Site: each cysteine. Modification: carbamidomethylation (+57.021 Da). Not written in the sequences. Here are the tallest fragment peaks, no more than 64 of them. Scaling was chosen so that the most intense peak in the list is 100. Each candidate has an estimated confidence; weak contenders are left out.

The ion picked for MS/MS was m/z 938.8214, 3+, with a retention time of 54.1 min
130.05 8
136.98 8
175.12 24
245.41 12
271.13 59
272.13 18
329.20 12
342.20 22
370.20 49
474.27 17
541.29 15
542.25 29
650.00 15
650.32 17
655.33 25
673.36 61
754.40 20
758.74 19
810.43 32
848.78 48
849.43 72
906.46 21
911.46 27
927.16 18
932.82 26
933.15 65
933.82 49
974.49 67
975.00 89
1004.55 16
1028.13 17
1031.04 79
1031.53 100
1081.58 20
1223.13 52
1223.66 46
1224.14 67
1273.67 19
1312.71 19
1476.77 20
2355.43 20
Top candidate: (+42.01)-LEVGDVVLHINGESTQGLTHAQAVER, fairly high
Mods: acetylation on the N-terminus; Calculated monoisotopic mass: 2813.4308 Da; Explained intensity: 46%
Peak assignments:
* 175.12 = y1
* 474.27 = y4
* 541.29 = y10++
* 655.33 = b6
* 673.36 = y6
* 754.40 = b7
* 810.43 = y7
* 849.43 = y16++
* 911.46 = y8
* 932.82 = prec-H2O+++
* 933.15 = prec-NH3+++
* 974.49 = y18++
* 975.00 = y18++ M+1
* 1004.55 = b9
* 1031.04 = y19++
* 1081.58 = y10

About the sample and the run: Sampled organism(s): Homo sapiens. Peptides were fragmented with HCD.